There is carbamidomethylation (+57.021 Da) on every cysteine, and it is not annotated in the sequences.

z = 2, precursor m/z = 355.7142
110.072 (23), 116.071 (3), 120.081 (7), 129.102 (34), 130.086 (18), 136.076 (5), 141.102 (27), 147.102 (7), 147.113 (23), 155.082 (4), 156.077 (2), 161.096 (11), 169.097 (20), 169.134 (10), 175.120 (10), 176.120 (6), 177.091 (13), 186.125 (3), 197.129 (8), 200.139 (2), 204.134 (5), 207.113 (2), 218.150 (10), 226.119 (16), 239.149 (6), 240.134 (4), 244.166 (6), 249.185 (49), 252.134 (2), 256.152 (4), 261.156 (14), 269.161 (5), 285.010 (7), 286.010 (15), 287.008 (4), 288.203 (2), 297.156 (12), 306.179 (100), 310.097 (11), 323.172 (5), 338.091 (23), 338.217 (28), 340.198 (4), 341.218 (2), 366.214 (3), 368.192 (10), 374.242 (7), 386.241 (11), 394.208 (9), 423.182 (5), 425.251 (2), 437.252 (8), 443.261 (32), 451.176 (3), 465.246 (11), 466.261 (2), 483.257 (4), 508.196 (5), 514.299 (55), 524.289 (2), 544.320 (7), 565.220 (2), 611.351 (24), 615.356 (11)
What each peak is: 129.102 y1-H2O; 130.086 y1-NH3; 147.113 y1; 169.134 a2; 197.129 b2; 200.139 y2-H2O; 218.150 y2; 226.119 int(PAG); 240.134 int(PAA); 297.156 int(AGPA); 306.179 y7^2; 323.172 int(PAGP); 386.241 y4; 394.208 int(PAGPA); 443.261 y5; 465.246 int(PAGPAA); 514.299 y6; 611.351 y7
Best hit: VPAGPAAK
ID confidence: 99%
Modified residues: none
Calculated monoisotopic mass: 709.4123 Da
Mass error: +2.2 ppm
Bonds covered: 6 of 7
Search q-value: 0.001
Protein: Uncharacterized protein (CHLRE_08g375050v5, A8IZF3)
Order taken from the database: P5-A6

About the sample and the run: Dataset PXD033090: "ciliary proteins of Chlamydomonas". The sample material stems from Chlamydomonas reinhardtii. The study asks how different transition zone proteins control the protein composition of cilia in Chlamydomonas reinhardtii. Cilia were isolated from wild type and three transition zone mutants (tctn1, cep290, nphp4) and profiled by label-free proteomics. The digestion used trypsin. The fragmentation method was HCD, and the measurements were made on Q Exactive HF.